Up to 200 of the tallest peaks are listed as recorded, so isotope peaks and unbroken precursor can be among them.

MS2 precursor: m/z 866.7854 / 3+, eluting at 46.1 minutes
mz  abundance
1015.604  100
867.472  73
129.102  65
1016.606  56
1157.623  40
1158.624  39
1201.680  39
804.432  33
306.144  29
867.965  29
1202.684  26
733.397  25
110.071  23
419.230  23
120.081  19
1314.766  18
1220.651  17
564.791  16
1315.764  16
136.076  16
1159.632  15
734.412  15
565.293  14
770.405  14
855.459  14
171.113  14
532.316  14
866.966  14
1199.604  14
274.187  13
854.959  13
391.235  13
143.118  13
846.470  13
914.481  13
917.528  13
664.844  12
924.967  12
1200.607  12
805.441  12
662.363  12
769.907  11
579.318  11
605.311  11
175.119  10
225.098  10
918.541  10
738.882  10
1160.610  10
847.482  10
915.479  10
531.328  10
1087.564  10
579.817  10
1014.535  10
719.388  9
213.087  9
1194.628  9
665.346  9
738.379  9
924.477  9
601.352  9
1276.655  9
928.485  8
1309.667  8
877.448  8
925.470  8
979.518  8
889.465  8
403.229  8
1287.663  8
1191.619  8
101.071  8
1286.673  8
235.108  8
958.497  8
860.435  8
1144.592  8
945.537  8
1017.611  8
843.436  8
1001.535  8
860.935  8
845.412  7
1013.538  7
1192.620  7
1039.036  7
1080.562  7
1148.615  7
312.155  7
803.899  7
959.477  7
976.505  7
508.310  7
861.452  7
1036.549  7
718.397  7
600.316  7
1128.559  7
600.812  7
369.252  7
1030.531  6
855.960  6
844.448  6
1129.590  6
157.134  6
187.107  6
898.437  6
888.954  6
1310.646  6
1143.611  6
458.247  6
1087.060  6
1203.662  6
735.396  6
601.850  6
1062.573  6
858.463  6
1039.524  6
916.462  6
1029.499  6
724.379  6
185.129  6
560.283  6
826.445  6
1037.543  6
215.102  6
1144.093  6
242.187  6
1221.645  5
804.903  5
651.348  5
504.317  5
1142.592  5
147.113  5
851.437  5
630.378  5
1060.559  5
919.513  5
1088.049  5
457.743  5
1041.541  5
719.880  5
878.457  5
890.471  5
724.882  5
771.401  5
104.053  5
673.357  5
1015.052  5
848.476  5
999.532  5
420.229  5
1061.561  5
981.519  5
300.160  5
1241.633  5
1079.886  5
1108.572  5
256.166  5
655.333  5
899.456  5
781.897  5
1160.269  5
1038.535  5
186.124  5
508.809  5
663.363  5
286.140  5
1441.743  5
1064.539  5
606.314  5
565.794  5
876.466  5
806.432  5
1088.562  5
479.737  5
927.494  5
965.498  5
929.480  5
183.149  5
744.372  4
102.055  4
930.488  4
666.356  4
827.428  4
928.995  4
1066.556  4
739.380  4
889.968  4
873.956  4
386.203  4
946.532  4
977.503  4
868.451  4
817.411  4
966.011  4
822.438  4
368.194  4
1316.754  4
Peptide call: AVLGKGMADAVDALEPDVLCLQEIK (90%)
Modified residues: none
Elemental formula: C113H192N28O37S2
Theoretical neutral mass: 2597.3445 Da
Precursor error: -3.9 ppm
Source protein: Exodeoxyribonuclease III Xth (Amuc_0958, B2UQQ5)
Species: Akkermansia muciniphila
Observed mass: 2597.334 Da
Residues whose order the peaks leave open: A1-V2, L3-G4, K5-D9, Q22-I24
Explained peaks: 101.071 (Imm-Q); 102.055 (Imm-E); 104.053 (Imm-M); 129.102 (y1-H2O); 143.118 (a2); 147.113 (y1); 171.113 (b2); 242.187 (y2-H2O); 286.140 (int(DAV)); 312.155 (int(PDV)); 457.743 (b10²⁺); 458.247 (int(LCLQ)); 564.791 (b12²⁺); 565.293 (b12²⁺+i); 565.794 (b12²⁺+2i); 579.318 (y10²⁺); 579.817 (y10²⁺+i); 600.316 (b13²⁺); 600.812 (b13²⁺+i); 630.378 (y5); 733.397 (y6); 769.907 (b16²⁺); 770.405 (b16²⁺+i); 827.428 (b17²⁺); 843.436 (b9); 846.470 (y7); 868.451 (b18-NH3²⁺); 914.481 (b10); 915.479 (b10+i); 924.477 (b19-H2O²⁺); 924.967 (b19-NH3²⁺); 925.470 (b19-NH3²⁺+i); 945.537 (y8); 1013.538 (b11); 1041.541 (b21²⁺); 1060.559 (y9); 1061.561 (y9+i); 1062.573 (y9+2i); 1128.559 (b12); 1129.590 (y21²⁺); 1157.623 (y10); 1158.624 (y10+i); 1159.632 (y10+2i); 1199.604 (b13); 1200.607 (b13+i); 1286.673 (y11); 1441.743 (b15)
Apparently also in the isolation window: YAAILWPALFGINKR (2+), giving 175.119 (y1); 235.108 (b2); 306.144 (b3); 419.230 (b4); 532.316 (b5); 718.397 (b6); 1015.604 (y9); 1201.680 (y10); 1203.662 (b11); 1314.766 (y11)

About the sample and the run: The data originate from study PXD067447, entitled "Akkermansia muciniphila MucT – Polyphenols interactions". The sample was prepared from Akkermansia muciniphila ATCC BAA-835. Sample details: strain: MucT (ATCC BAA-835); material: cells; medium: basal medium; treatment: vehicle control; time: 12 h. Enzyme: trypsin. Which instrument and fragmentation? Orbitrap Exploris 480 and HCD.